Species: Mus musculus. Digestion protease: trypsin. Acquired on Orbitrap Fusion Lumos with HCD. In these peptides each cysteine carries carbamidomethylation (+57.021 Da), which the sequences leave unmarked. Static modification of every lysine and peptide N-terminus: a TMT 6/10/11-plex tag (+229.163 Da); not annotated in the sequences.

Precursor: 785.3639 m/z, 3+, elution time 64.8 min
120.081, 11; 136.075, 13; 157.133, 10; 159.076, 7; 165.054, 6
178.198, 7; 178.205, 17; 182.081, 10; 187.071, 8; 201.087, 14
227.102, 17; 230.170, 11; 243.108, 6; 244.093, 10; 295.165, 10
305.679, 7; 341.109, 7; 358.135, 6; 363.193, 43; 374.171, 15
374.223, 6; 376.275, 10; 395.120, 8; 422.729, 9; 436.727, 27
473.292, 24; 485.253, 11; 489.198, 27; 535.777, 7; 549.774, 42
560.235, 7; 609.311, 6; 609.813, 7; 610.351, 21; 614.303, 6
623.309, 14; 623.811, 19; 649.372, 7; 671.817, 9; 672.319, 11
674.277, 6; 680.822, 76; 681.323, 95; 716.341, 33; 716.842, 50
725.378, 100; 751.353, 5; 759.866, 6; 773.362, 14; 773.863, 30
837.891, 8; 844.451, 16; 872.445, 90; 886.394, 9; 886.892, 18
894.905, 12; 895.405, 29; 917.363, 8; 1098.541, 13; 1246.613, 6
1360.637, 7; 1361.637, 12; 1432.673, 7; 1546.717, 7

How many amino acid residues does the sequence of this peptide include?
19 residues long.

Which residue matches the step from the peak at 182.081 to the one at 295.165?
The observed gap, 113.084, agrees with the residue mass of leucine or isoleucine (L/I), 113.084.

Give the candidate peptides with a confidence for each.
GSVHDFPEFDANQDAEALY (confidence 99%)

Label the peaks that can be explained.
725.378 [b5], 681.323 [b10 2+ isotope], 872.445 [b6], 680.822 [b10 2+], 716.842 [b11 2+ isotope], 363.193 [b5 2+], 549.774 [b8 2+], 716.341 [b11 2+], 436.727 [b6 2+], 489.198 [internal DFPE], 473.292 [b3], 610.351 [b4], 623.811 [b9 2+ isotope], 886.892 [b14-NH3 2+ isotope], 227.102 [internal PE], 844.451 [a6], 374.171 [internal FPE], 773.362 [b12 2+], 201.087 [internal AE], 623.309 [b9 2+], 136.075 [immonium Y], 1098.541 [b8], 1361.637 [b10 isotope], 894.905 [b14 2+], 230.170 [intact tag], 485.253 [b7 2+], 120.081 [immonium F], 672.319 [b10-H2O 2+ isotope], 182.081 [y1], 244.093 [internal QD], 295.165 [y2], 671.817 [b10-H2O 2+], 886.394 [b14-NH3 2+], 187.071 [internal DA], 1360.637 [b10], 560.235 [internal PEFDA], 159.076 [internal DA-CO], 305.679 [b4 2+], 243.108 [internal NQ], 614.303 [b9-H2O 2+], 358.135 [internal NQD], 374.223 [b2], 674.277 [internal PEFDAN]

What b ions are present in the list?
b2, b3, b4, b5, b6, b7, b8, b9, b10, b11, b12 and b14.

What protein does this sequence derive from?
Annexin A6 (Anxa6, P14824), residues 12 to 30; number of other genes with the same peptide: 1.

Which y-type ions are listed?
y1 and y2.

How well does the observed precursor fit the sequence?
The error is -0.1 ppm, given a calculated m/z of 785.3640.